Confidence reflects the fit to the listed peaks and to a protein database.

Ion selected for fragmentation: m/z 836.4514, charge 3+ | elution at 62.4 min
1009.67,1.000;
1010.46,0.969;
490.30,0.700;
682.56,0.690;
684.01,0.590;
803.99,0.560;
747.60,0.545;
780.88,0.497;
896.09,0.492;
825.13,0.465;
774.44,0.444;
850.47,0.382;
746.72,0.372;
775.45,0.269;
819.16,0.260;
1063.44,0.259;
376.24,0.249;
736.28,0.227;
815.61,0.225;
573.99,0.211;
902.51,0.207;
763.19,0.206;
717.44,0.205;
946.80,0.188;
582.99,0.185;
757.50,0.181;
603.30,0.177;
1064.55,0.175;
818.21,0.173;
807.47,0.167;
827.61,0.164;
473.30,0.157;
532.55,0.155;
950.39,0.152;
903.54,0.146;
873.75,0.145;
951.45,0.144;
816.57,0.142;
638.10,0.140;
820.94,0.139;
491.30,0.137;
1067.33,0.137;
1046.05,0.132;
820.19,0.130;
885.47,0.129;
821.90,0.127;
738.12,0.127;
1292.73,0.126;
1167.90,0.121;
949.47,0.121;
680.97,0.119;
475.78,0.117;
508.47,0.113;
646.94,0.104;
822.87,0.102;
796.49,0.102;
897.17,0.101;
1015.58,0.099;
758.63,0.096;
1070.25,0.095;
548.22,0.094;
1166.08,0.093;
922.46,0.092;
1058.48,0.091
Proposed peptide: (tmt)-DAYEELLTQAEIQGNINK(tmt), confident, 99%
Molecular formula: C104[13C]8H181N25[15N]2O37
Monoisotopic mass: 2506.3321 Da
Organism: Homo sapiens
Observed mass: 2506.332 Da
Residues whose order the peaks leave open: D1-L6, T8-Q9
Peak assignments: [(1009.67, "b_16^2"), (490.30, "y_2"), (682.56, "b_10^2"), (896.09, "b_14^2"), (774.44, "y_5"), (746.72, "b_11^2"), (775.45, "y_5 13C"), (1063.44, "b_7"), (376.24, "y_1"), (902.51, "y_6"), (717.44, "y_4"), (603.30, "y_3"), (1064.55, "b_7 13C"), (473.30, "y_2-NH3"), (950.39, "b_6"), (903.54, "y_6 13C"), (491.30, "y_2 13C"), (885.47, "y_6-NH3"), (1292.73, "b_9"), (508.47, "y_7^2"), (646.94, "b_9^2"), (1015.58, "y_7"), (922.46, "a_6")]

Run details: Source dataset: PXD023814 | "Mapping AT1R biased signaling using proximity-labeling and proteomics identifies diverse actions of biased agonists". Sample: Homo sapiens. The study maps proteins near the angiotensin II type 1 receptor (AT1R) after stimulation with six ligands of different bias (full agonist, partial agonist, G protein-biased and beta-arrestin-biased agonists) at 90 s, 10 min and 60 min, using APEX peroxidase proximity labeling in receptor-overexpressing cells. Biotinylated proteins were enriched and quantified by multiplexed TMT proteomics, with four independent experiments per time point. Sample conditions: material: cells (streptavidin-enriched proximity-labeled proteins); genotype: doxycycline-inducible AT1R-APEX overexpression; extract: biotin-streptavidin enrichment; method: TMT multiplexed labeling, Orbitrap. The digesting enzyme was trypsin. Spectra were acquired by CID fragmentation. MS2 resolution: low (0.5 m/z tolerance).